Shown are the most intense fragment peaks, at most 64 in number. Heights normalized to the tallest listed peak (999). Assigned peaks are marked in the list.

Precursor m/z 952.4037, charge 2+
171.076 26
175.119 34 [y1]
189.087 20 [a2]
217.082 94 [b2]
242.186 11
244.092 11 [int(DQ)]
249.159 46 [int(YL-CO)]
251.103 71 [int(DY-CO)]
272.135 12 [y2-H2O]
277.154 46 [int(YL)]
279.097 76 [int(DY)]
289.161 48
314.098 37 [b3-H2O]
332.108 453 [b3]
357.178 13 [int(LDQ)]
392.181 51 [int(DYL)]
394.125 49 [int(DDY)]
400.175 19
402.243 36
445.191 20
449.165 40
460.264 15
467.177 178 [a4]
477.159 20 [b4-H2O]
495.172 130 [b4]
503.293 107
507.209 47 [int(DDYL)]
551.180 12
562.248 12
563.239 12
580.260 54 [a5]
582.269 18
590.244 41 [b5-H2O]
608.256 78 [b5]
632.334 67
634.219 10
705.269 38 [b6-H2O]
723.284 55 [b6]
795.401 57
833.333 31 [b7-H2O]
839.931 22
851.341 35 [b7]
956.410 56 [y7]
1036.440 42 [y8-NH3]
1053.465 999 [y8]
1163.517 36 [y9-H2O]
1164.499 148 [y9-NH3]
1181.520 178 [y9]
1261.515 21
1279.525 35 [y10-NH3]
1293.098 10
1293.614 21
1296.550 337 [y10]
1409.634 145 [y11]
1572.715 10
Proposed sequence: TDDYLDQPC(+57.02)YETIN(+0.98)R (fair, 75%) / TDDYLDQ(+0.98)PC(+57.02)YETINR (speculative, 20%)
Protein's organism: Homo sapiens | Precursor neutral mass: 1902.793 Da

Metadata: The sample was obtained from Homo sapiens. Sample details: strain: U2OS; material: whole cell lysate; method: SILAC (light vs heavy arginine), Q Exactive Top10 DDA. Peptides were produced with trypsin as the protease. Fragmentation by HCD.